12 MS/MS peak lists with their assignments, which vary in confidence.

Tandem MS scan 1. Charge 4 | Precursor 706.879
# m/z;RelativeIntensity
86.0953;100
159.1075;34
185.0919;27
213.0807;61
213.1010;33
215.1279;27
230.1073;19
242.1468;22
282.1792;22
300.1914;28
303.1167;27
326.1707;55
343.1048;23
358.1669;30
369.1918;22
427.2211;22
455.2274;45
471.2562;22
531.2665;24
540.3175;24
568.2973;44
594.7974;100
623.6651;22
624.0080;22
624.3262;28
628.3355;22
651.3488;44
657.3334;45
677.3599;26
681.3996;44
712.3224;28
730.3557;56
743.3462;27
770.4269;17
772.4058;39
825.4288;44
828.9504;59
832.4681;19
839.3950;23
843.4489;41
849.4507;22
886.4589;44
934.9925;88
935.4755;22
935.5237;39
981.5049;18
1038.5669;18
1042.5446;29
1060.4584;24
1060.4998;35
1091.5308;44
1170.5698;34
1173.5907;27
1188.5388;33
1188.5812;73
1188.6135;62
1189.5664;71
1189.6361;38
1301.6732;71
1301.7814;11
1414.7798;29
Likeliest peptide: SVIQAC[Carbamidomethyl]ALLPDLEILPSGDRTEIGEK
Confidence: probable, 90%
Close rivals: none found
Species: Homo sapiens
Order not shown by the fragments: S1-I3, Q4-A7, S17-D19, R20-K26
Marked peaks:
immonium L/I 86.10
int. PS 185.09
b3-H2O 282.18
b3 300.19
int. LPD 326.17
int. PDLEI 568.30
y11++ 594.80
y17+++ 623.67
y12++ 651.35
b7 730.36
y14++ 772.41
b8-H2O 825.43
y15++ 828.95
y7 832.47
b8 843.45
y16++ 886.46
y17++ 934.99
y10 1091.53
y11-H2O 1170.57
y11 1188.58
y12 1301.67
y13 1414.78

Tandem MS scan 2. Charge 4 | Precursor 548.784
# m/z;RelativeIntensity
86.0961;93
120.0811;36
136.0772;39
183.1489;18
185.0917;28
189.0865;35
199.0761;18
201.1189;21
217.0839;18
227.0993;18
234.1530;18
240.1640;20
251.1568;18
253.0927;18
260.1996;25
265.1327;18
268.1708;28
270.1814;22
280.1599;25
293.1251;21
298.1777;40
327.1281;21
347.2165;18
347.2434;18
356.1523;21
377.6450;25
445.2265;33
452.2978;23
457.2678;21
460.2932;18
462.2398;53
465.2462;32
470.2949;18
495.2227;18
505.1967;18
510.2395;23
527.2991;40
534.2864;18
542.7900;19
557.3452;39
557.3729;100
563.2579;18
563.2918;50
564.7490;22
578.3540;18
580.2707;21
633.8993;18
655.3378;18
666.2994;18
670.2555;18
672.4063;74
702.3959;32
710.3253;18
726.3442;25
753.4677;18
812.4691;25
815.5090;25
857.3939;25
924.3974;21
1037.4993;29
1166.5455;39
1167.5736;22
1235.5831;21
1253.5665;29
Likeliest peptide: DTQDIVHDLESPGIDPSIIK
Confidence: probable, 90%
Close rivals: none found
Species: Homo sapiens
Order not shown by the fragments: D1-T2, Q3-L9, P12-I14, P16-I18, I19-K20
Marked peaks:
immonium L/I 86.10
a2 189.09
b2-H2O 199.08
b2 217.08
y2 260.20
y5-H2O++ 270.18
int. PSI 298.18
b3-H2O 327.13
int. DIVH 465.25
int. HDLE 495.22
y5 557.37
y6 672.41
b9 1037.50
b10 1166.55
b11 1253.57

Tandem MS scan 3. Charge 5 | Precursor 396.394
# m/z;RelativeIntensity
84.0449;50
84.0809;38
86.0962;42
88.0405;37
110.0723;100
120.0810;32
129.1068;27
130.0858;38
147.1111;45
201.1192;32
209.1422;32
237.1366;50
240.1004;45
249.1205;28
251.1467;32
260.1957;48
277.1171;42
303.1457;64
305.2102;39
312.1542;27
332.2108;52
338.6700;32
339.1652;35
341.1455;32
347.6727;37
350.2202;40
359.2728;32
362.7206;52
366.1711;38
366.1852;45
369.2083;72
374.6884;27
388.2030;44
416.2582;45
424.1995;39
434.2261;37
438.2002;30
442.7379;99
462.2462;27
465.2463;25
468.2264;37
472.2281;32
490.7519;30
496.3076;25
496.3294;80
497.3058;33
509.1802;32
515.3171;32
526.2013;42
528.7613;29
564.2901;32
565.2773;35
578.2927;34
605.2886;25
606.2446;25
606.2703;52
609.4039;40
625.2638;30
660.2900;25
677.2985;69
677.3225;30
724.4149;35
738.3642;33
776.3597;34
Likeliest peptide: QQTQHAVEGDC[Carbamidomethyl]DIHVLK
Confidence: confident, 99%
Close rivals: none found
Species: Bos taurus
Order not shown by the fragments: Q1-H5, V7-E8, G9-D10, H14-V15
Marked peaks:
immonium E-H2O 84.04
immonium K-NH3 84.08
immonium L/I 86.10
immonium D 88.04
immonium H 110.07
y1-NH3 130.09
y1 147.11
int. HV-CO 209.14
int. HV 237.14
b2-NH3 240.10
y2 260.20
b5-H2O++ 303.15
y5++ 305.21
b5++ 312.15
b3-NH3 341.15
b6++ 347.67
int. IHV 350.22
y6++ 362.72
b7-H2O++ 388.20
y7-NH3++ 434.23
y7++ 442.74
int. DIHV 465.25
b4-H2O 468.23
y4 496.33
y9++ 528.76
b5-H2O 605.29
b5-NH3 606.27
y5 609.40
b6-NH3 677.30
y13-NH3++ 738.36
b7-NH3 776.36

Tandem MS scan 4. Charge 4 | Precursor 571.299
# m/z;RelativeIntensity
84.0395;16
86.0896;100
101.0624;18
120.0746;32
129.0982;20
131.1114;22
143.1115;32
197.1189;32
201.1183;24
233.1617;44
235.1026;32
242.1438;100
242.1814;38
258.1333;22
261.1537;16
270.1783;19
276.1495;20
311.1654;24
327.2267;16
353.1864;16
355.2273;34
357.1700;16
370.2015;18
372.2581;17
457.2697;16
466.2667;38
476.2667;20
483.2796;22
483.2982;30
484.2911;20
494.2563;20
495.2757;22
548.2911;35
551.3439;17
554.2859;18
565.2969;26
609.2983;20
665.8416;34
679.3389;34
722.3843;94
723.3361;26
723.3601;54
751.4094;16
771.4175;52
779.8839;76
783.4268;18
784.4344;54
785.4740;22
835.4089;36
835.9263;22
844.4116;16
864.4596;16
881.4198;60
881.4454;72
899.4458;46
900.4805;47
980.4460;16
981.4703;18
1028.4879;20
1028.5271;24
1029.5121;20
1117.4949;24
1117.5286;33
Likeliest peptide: IGALQLQLSQLHEQC[Carbamidomethyl]SSLEK
Confidence: probable, 90%
Close rivals: none found
Species: Homo sapiens
Order not shown by the fragments: I1-L4, L6-Q7, L8-L11, E13-Q14, C15-S16, S17-K20
Marked peaks:
b4 355.23
b5-NH3 466.27
y4 476.27
b5 483.30
y6 723.34
b14-H2O++ 771.42
y13++ 779.88
y14-NH3++ 835.41
y8 980.45
y9 1117.49

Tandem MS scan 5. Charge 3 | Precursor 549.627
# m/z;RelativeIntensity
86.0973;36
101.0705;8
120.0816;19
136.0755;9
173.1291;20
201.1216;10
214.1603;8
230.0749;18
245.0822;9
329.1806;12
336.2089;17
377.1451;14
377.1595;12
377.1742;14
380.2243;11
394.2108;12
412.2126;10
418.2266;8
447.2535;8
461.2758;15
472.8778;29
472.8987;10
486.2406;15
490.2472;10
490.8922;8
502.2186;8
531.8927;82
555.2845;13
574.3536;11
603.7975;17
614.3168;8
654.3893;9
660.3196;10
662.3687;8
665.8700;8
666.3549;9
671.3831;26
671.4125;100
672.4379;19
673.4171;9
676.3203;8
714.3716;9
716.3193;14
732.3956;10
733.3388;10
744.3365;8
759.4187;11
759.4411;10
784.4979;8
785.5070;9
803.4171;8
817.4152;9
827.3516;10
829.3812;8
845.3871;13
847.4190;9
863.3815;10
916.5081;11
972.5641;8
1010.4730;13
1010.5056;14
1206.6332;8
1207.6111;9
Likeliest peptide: NDFIGQSTIPLNSLK
Confidence: confident, 99%
Close rivals: none found
Species: Homo sapiens
Order not shown by the fragments: N1-D2, I4-Q6, S7-T8, N12-K15
Marked peaks:
immonium L/I 86.10
immonium Q 101.07
immonium F 120.08
b2 230.07
y6++ 336.21
b3 377.15
y4 461.28
y5 574.35
y6-NH3 654.39
y6 671.41
b7-H2O 744.34
y7 784.50
b8-H2O 845.39
b8 863.38
y9 972.56

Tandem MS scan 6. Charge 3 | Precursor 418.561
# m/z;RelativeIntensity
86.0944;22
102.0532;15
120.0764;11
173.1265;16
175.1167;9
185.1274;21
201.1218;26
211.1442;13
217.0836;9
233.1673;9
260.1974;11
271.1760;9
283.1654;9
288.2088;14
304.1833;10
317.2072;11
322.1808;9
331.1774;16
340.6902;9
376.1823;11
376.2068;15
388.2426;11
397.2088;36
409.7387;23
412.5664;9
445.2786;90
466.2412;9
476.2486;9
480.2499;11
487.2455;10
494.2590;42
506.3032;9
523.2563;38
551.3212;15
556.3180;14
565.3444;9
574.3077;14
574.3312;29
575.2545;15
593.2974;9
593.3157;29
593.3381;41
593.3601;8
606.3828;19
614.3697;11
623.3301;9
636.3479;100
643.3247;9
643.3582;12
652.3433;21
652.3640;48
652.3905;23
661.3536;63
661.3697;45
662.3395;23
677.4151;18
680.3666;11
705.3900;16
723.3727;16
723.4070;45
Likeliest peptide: LPEGPVSEGAGLK
Confidence: confident, 99%
Close rivals: none found
Species: Homo sapiens
Order not shown by the fragments: L1-P2, E3-G4, G9-G11, L12-K13
Marked peaks:
immonium L/I 86.09
b2 211.14
y2 260.20
b3-H2O 322.18
y7++ 331.18
b4 397.21
y5 445.28
b5-H2O 476.25
int. PEGPV 480.25
b5 494.26
b6 593.34
a7 652.36
y7 661.35
b7 680.37

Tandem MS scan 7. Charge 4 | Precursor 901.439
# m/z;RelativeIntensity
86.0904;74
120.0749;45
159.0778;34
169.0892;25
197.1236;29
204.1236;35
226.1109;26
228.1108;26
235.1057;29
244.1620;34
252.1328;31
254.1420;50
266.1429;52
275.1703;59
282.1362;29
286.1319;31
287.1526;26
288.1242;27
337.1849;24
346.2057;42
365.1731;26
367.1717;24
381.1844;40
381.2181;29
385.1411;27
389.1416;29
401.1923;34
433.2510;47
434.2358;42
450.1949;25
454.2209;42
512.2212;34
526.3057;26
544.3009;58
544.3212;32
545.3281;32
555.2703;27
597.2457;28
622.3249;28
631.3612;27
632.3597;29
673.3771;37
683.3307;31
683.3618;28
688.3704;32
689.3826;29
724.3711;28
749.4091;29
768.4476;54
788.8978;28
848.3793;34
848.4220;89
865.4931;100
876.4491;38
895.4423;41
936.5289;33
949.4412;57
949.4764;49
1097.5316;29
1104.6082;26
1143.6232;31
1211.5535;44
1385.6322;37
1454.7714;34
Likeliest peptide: EGITGPPADSSKPIGPDDAIDALSSDFTC[Carbamidomethyl]GSPTAAGK
Confidence: possible, 60%
Close rivals: none found
Marked peaks:
a2 159.08
y3 275.17
y4 346.21
y6-H2O 526.31
y6 544.30
b6 555.27
y8 688.37
y9 848.38
y10 949.44
y12 1211.55

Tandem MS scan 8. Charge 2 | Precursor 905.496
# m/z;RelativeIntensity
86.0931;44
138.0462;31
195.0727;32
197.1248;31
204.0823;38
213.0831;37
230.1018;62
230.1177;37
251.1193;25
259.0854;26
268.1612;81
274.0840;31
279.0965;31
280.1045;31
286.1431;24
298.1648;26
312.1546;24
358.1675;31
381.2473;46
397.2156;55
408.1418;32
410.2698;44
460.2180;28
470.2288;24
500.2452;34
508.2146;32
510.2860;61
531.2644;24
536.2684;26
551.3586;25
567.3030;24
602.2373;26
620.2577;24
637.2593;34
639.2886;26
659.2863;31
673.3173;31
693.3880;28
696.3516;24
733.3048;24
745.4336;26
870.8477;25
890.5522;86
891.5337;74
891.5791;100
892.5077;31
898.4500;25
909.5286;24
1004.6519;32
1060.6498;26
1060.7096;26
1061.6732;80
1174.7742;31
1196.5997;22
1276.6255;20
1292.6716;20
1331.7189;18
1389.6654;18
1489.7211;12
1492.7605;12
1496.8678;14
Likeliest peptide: TQYDEIGIPVALLSYK
Confidence: probable, 90%
Close rivals: none found
Species: Homo sapiens
Order not shown by the fragments: T1-Q2, Y3-D4, G7-I8, P9-L13, S14-K16
Marked peaks:
b2 230.12
y3 397.22
b4 508.21
b5 637.26
y8 890.55
y10 1060.65

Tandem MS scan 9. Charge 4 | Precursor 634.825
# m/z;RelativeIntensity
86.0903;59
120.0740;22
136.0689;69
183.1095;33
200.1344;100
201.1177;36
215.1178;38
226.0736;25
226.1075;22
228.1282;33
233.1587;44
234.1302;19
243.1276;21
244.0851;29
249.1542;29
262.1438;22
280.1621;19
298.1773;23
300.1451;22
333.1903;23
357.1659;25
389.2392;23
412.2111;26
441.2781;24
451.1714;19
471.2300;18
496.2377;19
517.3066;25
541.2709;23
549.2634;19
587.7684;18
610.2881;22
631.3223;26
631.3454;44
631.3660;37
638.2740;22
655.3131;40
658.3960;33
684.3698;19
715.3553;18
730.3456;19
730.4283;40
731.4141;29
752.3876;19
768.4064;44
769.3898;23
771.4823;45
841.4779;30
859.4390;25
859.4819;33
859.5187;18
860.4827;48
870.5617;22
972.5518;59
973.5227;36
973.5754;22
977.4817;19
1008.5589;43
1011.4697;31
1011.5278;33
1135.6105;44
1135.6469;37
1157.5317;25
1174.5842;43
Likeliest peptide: NIPTVNENLENYYLEVNQLEK
Confidence: probable, 90%
Close rivals: none found
Species: Homo sapiens
Order not shown by the fragments: N1-E7, N8-Y12, L19-K21
Marked peaks:
y3 389.24
y4 517.31
y5 631.35
y6 730.43
b7 768.41
y7 859.44
y8 972.55
y9 1135.61

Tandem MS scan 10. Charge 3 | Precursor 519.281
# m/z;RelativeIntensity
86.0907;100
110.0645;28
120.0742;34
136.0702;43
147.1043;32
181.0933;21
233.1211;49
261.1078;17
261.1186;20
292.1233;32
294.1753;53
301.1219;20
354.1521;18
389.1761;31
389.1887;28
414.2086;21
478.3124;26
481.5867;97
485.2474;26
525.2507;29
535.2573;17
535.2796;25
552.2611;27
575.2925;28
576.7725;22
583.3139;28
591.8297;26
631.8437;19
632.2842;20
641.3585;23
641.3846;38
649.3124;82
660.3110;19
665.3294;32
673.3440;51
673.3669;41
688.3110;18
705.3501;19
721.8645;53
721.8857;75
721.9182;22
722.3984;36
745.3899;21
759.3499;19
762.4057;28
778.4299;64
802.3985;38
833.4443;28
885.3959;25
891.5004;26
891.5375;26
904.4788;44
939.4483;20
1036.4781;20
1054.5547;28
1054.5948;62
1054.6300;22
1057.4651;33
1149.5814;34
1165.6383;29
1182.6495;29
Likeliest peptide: LPYQYLHYALFK
Confidence: confident, 99%
Close rivals: none found
Species: Homo sapiens
Order not shown by the fragments: F11-K12
Marked peaks:
y4 478.31
y11+++ 481.59
b4-NH3 485.25
b9++ 575.29
y9-NH3++ 583.31
y9++ 591.83
b10++ 631.84
y5 641.36
b5 665.33
y10++ 673.34
y11++ 721.89
y6 778.43
y7 891.50
y8 1054.55
b9 1149.58
y9 1182.65

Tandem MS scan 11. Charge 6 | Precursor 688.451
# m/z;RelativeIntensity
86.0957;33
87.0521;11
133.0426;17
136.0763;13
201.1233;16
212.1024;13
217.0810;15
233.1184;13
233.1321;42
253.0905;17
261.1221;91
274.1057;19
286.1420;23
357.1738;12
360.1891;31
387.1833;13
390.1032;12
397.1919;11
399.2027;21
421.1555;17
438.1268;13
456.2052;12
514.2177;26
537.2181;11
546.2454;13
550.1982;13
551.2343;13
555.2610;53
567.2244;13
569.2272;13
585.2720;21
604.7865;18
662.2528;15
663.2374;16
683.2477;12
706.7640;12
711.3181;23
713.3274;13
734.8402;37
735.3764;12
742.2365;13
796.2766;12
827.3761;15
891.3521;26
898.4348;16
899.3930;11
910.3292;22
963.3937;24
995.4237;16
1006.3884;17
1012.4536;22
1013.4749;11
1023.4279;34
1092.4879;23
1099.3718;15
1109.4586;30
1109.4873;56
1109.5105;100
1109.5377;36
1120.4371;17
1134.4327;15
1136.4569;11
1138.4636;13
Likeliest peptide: IGDTC[Carbamidomethyl]DNNQDIDEDGHQNNLDNC[Carbamidomethyl]PYVPNANQADHDK
Confidence: probable, 90%
Close rivals: none found
Species: Homo sapiens
Order not shown by the fragments: I1-D3, C5-D6, N7-C23, P24-Y25, N28-A29, H34-K36
Marked peaks:
immonium L/I 86.10
immonium C(cam) 133.04
immonium Y 136.08
int. GDT 274.11
b3 286.14
y6++ 357.17
b4 387.18
y3 399.20
int. C[Carbamidomethyl]PY 421.16
y4 514.22
y10-H2O++ 546.25
y10++ 555.26
y5 585.27
y11++ 604.79
b6 662.25
y6 713.33
y13++ 734.84
y7 827.38
b16-H2O++ 891.35
y9-NH3 995.42
y9 1012.45
y10-NH3 1092.49
y10 1109.49

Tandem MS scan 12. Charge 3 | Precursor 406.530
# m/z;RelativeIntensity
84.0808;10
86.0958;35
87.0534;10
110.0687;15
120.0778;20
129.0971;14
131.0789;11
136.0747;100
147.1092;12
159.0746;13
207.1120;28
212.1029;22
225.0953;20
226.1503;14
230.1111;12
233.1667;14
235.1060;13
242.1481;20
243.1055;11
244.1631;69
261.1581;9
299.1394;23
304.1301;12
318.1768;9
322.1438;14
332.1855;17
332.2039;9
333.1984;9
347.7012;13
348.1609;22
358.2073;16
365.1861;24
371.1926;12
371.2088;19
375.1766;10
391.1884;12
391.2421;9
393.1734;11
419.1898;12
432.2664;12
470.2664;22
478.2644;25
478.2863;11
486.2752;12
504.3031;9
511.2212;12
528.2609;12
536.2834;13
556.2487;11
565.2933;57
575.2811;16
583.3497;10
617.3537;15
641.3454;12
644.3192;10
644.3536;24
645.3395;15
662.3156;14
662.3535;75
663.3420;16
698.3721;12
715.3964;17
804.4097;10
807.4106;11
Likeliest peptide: ASAYYPSSFPK
Confidence: confident, 99%
Close rivals: none found
Species: Homo sapiens
Order not shown by the fragments: A1-S2, S8-F9
Marked peaks:
immonium K-NH3 84.08
immonium F 120.08
a2 131.08
immonium Y 136.07
y1 147.11
b2 159.07
b3-H2O 212.10
b3 230.11
y2 244.16
b4 393.17
int. PSSF 419.19
y4 478.26
y5 565.29
y6 662.35

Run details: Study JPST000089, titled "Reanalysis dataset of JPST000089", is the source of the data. Origin (species): Homo sapiens. Fibroblast protein digest analysed without prefractionation on a 2 m monolithic silica C18 capillary column, TripleTOF 5600; searched with ProteinPilot, X!Tandem and Comet against UniProt/Swiss-Prot human, 1% FDR by target-decoy. Proteolysis was carried out with trypsin. Instrument: TripleTOF 5600.